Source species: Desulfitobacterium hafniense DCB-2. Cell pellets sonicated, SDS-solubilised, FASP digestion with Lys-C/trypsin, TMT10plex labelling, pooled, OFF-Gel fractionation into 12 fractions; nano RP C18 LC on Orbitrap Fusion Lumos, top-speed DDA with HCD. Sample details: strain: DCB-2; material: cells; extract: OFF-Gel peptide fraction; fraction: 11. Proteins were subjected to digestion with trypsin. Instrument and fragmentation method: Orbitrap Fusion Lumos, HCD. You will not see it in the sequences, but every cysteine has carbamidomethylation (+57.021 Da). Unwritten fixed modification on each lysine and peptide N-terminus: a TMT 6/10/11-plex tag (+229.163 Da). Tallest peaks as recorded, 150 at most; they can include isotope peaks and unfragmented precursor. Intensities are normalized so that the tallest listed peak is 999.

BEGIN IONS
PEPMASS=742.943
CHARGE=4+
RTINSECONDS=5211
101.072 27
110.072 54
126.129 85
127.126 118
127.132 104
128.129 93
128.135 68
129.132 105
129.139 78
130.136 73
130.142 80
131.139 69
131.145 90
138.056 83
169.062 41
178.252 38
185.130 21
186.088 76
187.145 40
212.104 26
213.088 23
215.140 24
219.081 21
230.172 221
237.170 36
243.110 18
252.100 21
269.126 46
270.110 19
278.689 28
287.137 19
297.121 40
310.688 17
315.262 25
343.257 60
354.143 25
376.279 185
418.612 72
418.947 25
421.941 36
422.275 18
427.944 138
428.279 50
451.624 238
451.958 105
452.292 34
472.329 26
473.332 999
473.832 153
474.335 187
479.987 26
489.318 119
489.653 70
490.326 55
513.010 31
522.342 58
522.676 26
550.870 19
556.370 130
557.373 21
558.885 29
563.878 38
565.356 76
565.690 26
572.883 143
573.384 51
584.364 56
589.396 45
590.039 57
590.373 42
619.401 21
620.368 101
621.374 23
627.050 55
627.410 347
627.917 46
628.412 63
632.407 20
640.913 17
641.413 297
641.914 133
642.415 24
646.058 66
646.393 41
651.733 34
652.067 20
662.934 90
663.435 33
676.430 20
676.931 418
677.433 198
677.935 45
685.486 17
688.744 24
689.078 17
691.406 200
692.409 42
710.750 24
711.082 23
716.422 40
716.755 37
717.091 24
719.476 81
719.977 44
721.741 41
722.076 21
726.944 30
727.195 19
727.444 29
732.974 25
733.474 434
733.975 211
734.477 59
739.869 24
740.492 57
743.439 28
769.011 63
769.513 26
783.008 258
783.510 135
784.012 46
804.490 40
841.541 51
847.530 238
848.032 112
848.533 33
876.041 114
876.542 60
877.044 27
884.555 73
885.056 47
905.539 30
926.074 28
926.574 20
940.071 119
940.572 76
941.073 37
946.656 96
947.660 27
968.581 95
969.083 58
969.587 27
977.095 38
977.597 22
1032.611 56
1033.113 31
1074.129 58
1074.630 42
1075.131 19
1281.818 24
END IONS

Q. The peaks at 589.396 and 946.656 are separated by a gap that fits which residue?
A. That is a gap of 357.260, so it matches lysine (K) with a TMT 6/10/11-plex tag (residue mass 357.258).

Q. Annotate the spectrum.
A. 376.279 is y1; 473.332 is y2; 237.170 is y2^2+; 620.368 is y3; 310.688 is y3^2+; 691.406 is y4; 804.490 is y5; 905.539 is y6; 343.257 is b1; 589.396 is b3; 946.656 is b4; 572.883 is b6^2+; 1281.818 is b7; 641.413 is b7^2+; 427.944 is b7^3+; 676.931 is b8^2+; 451.624 is b8^3+; 733.474 is b9^2+; 489.318 is b9^3+; 783.008 is b10^2+; 522.342 is b10^3+; 847.530 is b11^2+; 565.356 is b11^3+; 876.041 is b12^2+; 584.364 is b12^3+; 940.071 is b13^2+; 627.050 is b13^3+; 968.581 is b14^2+; 646.058 is b14^3+; 1032.611 is b15^2+; 688.744 is b15^3+; 556.370 is y3-CH4SO; 278.689 is y3-CH4SO^2+; 627.410 is y4-CH4SO; 740.492 is y5-CH4SO; 841.541 is y6-CH4SO; 563.878 is b6-H2O^2+; 632.407 is b7-H2O^2+; 1074.129 is b16-H2O^2+; 315.262 is a1; 726.944 is precursor-CH4SO^4+; 185.130 is internal AL; 186.088 is internal GQ; 187.145 is internal TI-CO; 215.140 is internal TI; 219.081 is internal AM(+15.99); 243.110 is internal GQG; 269.126 is internal GQT-H2O; 287.137 is internal GQT; 101.072 is imm. Q; 110.072 is imm. H; 230.172 is cleaved tag; 126.129 is reporter ion; 127.126 is reporter ion; 127.132 is reporter ion; 128.129 is reporter ion; 128.135 is reporter ion; 129.132 is reporter ion; 129.139 is reporter ion; 130.136 is reporter ion; 130.142 is reporter ion; 131.139 is reporter ion; 131.145 is reporter ion; 428.279 is b7^3+ isotope; 451.958 is b8^3+ isotope; 452.292 is b8^3+ 2nd isotope; 474.335 is y2 isotope; 489.653 is b9^3+ isotope; 522.676 is b10^3+ isotope; 557.373 is y3-CH4SO isotope; 565.690 is b11^3+ isotope; 573.384 is b6^2+ isotope; 621.374 is y3 isotope; 628.412 is y4-CH4SO isotope; 641.914 is b7^2+ isotope; 642.415 is b7^2+ 2nd isotope; 646.393 is b14^3+ isotope; 677.433 is b8^2+ isotope; 677.935 is b8^2+ 2nd isotope; 689.078 is b15^3+ isotope; 692.409 is y4 isotope; 727.195 is precursor-CH4SO^4+ isotope; 727.444 is precursor-CH4SO^4+ 2nd isotope; 733.975 is b9^2+ isotope; 734.477 is b9^2+ 2nd isotope; 783.510 is b10^2+ isotope; 784.012 is b10^2+ 2nd isotope; 848.032 is b11^2+ isotope; 848.533 is b11^2+ 2nd isotope; 876.542 is b12^2+ isotope; 877.044 is b12^2+ 2nd isotope; 940.572 is b13^2+ isotope; 941.073 is b13^2+ 2nd isotope; 947.660 is b4 isotope; 969.083 is b14^2+ isotope; 969.587 is b14^2+ 2nd isotope; 1033.113 is b15^2+ isotope; 1074.630 is b16-H2O^2+ isotope; 1075.131 is b16-H2O^2+ 2nd isotope

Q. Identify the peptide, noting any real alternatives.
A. LFVKPTHALVEGQGQTIAM(+15.99)PK, confident